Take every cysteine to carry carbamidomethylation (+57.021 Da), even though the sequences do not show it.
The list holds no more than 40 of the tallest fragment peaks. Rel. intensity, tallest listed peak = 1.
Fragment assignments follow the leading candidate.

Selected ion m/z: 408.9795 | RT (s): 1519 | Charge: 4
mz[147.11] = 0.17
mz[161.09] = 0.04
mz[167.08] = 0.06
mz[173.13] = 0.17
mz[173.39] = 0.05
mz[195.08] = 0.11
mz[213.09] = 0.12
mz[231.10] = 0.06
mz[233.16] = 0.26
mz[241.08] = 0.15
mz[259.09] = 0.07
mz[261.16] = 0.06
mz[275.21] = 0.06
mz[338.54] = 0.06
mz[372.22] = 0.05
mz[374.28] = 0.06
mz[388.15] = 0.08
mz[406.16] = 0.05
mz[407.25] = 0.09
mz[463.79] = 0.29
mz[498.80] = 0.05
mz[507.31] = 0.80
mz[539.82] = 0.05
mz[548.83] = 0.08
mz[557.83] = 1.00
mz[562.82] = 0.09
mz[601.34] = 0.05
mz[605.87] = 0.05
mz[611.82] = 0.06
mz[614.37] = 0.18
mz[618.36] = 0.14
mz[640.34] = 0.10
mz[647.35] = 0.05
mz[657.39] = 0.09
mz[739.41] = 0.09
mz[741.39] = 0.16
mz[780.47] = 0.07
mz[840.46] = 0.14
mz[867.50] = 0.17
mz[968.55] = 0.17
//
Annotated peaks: 147.11 is y1+, 275.21 is y2+, 374.28 is y3+, 657.39 is y6+, 407.25 is y7++, 463.79 is y8++, 507.31 is y9++, 338.54 is y9+++, 557.83 is y10++, 372.22 is y10+++, 614.37 is y11++, 259.09 is b2+, 406.16 is b3+, 548.83 is y10-H2O++, 241.08 is b2-H2O+, 388.15 is b3-H2O+, 231.10 is a2+, 233.16 is int. FL-CO, 261.16 is int. FL
Peptide call: EEFLTSIRPGEVKK 99%
Modifications: none; Elemental formula: C73H121N19O23; Monoisotopic mass: 1631.8883 Da; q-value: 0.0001; Protein: 30S ribosomal protein S1 (rpsA, A0A0D8FSJ1); Neutral mass: 1631.889 Da; Order not fixed by the main ion series: P9-E11

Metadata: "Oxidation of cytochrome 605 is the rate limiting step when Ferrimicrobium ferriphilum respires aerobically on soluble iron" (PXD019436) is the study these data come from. The sample was sourced from Ferrimicrobium acidiphilum DSM 19497. Experimental condition: run type: fraction series; strain: DSM 19497; material: cells; fraction: basic reverse phase fraction 09. Digest: trypsin. The fragmentation method was HCD, and the measurements were made on Orbitrap Fusion.